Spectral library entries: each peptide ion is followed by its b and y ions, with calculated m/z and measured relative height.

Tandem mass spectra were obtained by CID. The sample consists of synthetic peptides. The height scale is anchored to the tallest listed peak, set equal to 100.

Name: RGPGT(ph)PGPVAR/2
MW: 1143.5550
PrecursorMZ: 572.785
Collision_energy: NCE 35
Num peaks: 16
175.119 2 y1
214.130 1 b2
246.156 1 y2
368.204 1 b4
400.676 1 b8^2+
442.277 5 y4
450.210 1 b9^2+
494.734 1 y10^2+
499.299 2 y5
549.218 12 b5
596.352 100 y6
703.292 2 b7
899.414 1 b9
931.440 2 y9
970.451 2 b10
988.461 1 y10

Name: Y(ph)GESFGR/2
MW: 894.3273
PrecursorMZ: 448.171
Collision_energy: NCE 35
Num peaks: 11
175.119 4 y1
232.140 48 y2
301.058 72 b2
379.209 42 y3
430.101 31 b3
466.241 100 y4
517.133 18 b4
595.283 18 y5
652.305 6 y6
664.201 14 b5
721.223 4 b6

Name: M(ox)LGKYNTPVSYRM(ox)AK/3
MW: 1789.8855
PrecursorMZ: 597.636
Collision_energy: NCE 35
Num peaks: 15
261.127 9 b2
386.195 5 y6^2+
461.229 9 b8^2+
484.255 32 y8^2+
510.763 9 b9^2+
534.779 5 y9^2+
591.800 27 y10^2+
673.332 55 y11^2+
737.380 14 y12^2+
765.890 100 y13^2+
771.382 23 y6
822.432 18 y14^2+
824.397 14 b7
870.450 5 y7
967.503 9 y8